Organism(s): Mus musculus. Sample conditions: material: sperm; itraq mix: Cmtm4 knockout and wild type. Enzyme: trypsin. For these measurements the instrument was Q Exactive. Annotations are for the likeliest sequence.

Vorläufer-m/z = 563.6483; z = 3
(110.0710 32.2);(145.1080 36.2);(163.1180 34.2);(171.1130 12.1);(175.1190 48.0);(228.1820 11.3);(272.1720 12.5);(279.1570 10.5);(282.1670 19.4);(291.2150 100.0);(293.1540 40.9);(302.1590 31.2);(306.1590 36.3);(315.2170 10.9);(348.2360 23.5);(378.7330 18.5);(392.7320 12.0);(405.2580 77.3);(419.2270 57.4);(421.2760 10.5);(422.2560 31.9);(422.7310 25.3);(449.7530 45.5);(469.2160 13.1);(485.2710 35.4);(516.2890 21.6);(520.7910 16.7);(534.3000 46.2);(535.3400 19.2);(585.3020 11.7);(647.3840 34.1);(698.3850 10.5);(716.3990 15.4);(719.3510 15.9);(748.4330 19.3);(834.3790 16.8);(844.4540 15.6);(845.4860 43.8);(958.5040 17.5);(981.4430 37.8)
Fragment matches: 291.2150 [y1 +K(+144.10)], 348.2360 [y2 +G], 405.2580 [y3 +G], 534.3000 [y4 +E], 647.3840 [y5 +L], 748.4330 [y6 +T], 845.4860 [y7 +P], 282.1670 [b1 +(+144.10)-H], 419.2270 [b2 +H], 302.1590 [b4(2+) +PS], 716.3990 [b5 +I], 844.4540 [b6 +Q], 422.7310 [b6(2+)], 516.2890 [y4-H2O], 585.3020 [b4-H2O], 293.1540 [b4-H2O(2+)], 698.3850 [b5-H2O], 110.0710 [immonium H], 145.1080 [cleaved tag]
Interpretation: (+144.10)-HHPSIQPTLEGGK(+144.10) (confidence 99%)
Molecular formula: C69[13C]6H121N21[15N]2O21
Explained intensity: 59%
Source protein: Electron transfer flavoprotein-ubiquinone oxidoreductase, mitochondrial (Etfdh, Q921G7)
Residues: 344-356
Order not fixed by the main ion series: P3-S4